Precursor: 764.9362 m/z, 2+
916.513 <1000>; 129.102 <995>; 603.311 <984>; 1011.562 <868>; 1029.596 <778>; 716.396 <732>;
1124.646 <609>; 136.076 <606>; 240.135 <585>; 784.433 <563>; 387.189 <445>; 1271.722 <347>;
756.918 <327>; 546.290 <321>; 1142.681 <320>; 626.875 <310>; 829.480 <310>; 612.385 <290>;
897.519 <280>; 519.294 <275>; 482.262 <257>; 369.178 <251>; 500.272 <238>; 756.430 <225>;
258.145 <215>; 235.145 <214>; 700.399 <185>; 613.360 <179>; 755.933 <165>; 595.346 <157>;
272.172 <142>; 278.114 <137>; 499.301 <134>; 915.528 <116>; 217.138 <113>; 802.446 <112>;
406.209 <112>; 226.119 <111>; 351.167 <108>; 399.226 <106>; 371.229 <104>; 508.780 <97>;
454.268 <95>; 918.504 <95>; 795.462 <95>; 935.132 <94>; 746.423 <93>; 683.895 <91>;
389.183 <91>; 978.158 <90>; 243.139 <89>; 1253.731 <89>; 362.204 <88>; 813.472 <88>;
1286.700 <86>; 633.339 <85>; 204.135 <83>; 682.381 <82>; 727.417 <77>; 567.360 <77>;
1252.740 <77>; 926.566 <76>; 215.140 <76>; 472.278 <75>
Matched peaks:
129.102 y1-18
204.135 y2
240.135 b2-18
258.145 b2
362.204 y4
369.178 b3-18
371.229 KEI internal
387.189 b3
472.278 a4
482.262 b4-18
500.272 b4
546.290 y6
595.346 b5-18
603.311 y7
613.360 b5
682.381 b6-18
716.396 y8
755.933 p-18(2+)
756.430 p-18(2+)+i
795.462 b7-18
813.472 b7
829.480 y9
916.513 y10
926.566 b8
1029.596 y11
1142.681 y12
1271.722 y13
Potential peptides:
* EKEILSILGPSGTGK: low, 50%
* EKEILSLLGPSGTGK: low, 50%
Precursor neutral mass: 1527.858 Da

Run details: Species in the dataset: Nitratidesulfovibrio vulgaris str. Hildenborough and Methanococcus maripaludis S2. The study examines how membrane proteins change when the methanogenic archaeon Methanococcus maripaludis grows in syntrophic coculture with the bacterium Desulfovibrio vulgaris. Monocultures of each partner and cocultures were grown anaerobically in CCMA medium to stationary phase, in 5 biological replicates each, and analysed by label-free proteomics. Experimental condition: treatment: monoculture; material: whole cells; medium: CCMA medium, anaerobic, 37 °C; time: stationary phase. Protein digestion was performed with trypsin. Data were collected with HCD fragmentation on Orbitrap Exploris 480.